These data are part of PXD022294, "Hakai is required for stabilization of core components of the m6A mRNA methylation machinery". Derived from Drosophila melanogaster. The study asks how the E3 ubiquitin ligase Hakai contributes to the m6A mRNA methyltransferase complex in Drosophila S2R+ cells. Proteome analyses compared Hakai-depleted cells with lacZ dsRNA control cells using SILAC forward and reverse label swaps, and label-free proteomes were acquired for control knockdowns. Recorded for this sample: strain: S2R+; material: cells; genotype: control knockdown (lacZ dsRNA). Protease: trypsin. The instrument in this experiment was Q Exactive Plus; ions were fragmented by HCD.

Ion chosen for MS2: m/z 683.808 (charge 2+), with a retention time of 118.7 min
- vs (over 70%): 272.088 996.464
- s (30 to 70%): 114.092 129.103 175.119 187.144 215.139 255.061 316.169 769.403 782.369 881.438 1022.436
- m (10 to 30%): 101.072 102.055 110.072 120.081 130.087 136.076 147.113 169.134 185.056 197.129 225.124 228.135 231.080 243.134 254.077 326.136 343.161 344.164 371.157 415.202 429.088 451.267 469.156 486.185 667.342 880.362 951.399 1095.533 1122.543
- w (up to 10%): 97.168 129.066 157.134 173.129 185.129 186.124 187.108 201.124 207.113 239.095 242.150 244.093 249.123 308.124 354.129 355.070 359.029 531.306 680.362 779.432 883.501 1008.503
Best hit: (+42.01)-DNVDVDTDYIR
Chance of being right: 0.25
Also possible: nothing close
Measured neutral mass: 1365.601 Da
Peak identities:
136.08,imm Y
175.12,y1+
244.09,a2+
254.08,b2-H2O+
255.06,b2-NH3+
272.09,b2+
343.16,a3+
354.13,b3-NH3+
371.16,b3+
451.27,y3+
469.16,b4-NH3+
486.19,b4+
667.34,y5+
782.37,y6+
881.44,y7+
996.46,y8+
1095.53,y9+